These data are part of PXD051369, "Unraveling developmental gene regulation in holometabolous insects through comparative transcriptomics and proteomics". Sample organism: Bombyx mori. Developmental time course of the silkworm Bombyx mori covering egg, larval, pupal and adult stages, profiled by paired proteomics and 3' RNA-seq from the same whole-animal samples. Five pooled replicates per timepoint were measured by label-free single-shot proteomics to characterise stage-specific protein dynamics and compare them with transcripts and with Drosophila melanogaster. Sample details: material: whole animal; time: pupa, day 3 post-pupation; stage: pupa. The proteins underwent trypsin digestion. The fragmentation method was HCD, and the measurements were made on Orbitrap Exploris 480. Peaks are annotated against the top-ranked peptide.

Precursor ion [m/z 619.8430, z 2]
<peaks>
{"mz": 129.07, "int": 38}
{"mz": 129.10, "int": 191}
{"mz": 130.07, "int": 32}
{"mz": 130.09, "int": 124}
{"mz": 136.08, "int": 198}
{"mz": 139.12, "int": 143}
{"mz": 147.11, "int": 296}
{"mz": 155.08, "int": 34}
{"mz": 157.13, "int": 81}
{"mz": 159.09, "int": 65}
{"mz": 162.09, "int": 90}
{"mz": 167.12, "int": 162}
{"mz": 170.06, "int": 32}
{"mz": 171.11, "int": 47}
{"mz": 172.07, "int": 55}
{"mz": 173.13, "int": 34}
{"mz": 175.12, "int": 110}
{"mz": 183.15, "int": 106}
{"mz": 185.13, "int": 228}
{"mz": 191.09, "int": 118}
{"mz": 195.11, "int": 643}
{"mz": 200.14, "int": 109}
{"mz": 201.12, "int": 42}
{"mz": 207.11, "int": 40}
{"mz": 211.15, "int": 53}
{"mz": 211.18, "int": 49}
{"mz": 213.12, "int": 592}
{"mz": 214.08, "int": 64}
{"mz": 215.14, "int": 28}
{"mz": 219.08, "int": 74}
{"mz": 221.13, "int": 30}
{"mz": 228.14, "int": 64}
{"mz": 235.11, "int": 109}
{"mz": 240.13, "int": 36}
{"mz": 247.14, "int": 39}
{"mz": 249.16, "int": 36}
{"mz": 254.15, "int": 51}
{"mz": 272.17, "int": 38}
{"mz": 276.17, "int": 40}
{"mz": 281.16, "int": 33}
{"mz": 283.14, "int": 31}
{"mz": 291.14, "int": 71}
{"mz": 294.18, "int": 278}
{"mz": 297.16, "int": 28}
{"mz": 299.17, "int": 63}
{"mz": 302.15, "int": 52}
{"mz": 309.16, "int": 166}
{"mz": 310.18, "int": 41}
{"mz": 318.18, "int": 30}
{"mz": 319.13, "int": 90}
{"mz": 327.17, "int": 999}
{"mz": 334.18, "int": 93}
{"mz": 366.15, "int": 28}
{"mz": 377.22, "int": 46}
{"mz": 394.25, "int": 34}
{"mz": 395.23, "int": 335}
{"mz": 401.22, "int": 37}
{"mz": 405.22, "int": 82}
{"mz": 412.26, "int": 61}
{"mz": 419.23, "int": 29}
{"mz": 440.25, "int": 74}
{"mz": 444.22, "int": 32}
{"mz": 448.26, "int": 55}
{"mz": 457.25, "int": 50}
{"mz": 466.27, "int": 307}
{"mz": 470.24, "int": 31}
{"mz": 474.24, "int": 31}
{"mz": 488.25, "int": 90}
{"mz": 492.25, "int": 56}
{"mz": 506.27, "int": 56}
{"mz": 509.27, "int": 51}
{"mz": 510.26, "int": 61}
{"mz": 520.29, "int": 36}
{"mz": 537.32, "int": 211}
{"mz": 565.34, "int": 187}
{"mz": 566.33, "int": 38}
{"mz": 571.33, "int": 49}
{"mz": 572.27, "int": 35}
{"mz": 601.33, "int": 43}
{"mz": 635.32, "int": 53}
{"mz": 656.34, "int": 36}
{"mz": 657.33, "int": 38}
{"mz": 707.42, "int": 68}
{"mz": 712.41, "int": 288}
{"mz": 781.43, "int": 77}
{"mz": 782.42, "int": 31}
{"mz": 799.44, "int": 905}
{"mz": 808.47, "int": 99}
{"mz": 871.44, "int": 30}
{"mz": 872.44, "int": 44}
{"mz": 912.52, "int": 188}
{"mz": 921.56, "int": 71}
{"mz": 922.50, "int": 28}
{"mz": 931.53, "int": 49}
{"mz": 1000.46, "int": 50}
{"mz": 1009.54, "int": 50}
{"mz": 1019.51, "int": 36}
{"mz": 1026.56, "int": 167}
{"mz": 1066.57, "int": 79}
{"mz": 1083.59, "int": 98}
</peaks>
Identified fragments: y1 at 147.11, y2 at 294.18, y3 at 395.23, y4 at 466.27, y5 at 565.34, y6 at 712.41, y7 at 799.44, y8 at 912.52, y9 at 1026.56, y10 at 1083.59, b2 at 213.12, b3 at 327.17, b4 at 440.25, y1-H2O at 129.10, y1-NH3 at 130.09, y2-H2O at 276.17, y3-H2O at 377.22, y4-H2O at 448.26, y7-H2O at 781.43, y9-NH3 at 1009.54, y10-NH3 at 1066.57, b2-H2O at 195.11, b3-H2O at 309.16, b5-H2O at 509.27, b5-NH3 at 510.26, b6-H2O at 656.34, b6-NH3 at 657.33, a2 at 185.13, a3 at 299.17, a4 at 412.26, int VA at 171.11, int GN at 172.07, int IS-CO at 173.13, int NI-CO at 200.14, int IS at 201.12, int SF-CO at 207.11, int NI at 228.14, int SF at 235.11, int FV at 247.14, int FVA at 318.18, int SFV at 334.18, int SFVA at 405.22
First choice: [Acetyl]-LGNISFVATFK, probability 90%
Calculated monoisotopic mass: 1237.6707 Da; Error: +0.6 ppm; Bonds covered: 10 of 10; Species: Bombyx mori